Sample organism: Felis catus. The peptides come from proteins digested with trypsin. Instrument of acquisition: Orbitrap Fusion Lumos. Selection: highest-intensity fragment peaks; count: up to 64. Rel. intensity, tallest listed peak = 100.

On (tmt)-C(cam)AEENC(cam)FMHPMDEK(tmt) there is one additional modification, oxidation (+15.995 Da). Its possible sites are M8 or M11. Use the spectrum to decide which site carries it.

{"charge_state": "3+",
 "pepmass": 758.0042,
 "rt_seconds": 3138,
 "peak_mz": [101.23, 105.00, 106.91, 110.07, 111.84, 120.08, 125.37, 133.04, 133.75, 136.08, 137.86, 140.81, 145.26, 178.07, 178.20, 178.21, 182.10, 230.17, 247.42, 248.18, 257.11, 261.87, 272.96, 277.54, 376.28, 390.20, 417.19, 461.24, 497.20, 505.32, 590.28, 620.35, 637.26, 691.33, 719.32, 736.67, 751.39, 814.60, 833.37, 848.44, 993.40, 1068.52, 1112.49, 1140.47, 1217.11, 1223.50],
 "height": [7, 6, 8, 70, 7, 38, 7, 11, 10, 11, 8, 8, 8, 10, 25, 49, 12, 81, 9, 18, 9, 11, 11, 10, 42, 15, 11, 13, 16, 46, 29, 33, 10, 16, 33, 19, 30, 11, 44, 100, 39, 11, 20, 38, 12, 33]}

The modification is placed on M8, which gives (tmt)-C(cam)AEENC(cam)FM(ox)HPMDEK(tmt). The ions y4 at 751.39 and y5 at 848.44 fit M8 and not M11.

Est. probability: 98%
Peak labels:
m/z 376.28: y1
m/z 505.32: y2
m/z 620.35: y3
m/z 751.39: y4
m/z 848.44: y5
m/z 390.20: b1
m/z 461.24: b2
m/z 590.28: b3
m/z 719.32: b4
m/z 833.37: b5
m/z 993.40: b6
m/z 1140.47: b7
m/z 1223.50: b8-CH4SO
m/z 691.33: a4
m/z 736.67: prec-CH4SO+++
m/z 110.07: Imm-H
m/z 120.08: Imm-F
m/z 133.04: Imm-C(cam)
m/z 230.17: intact tag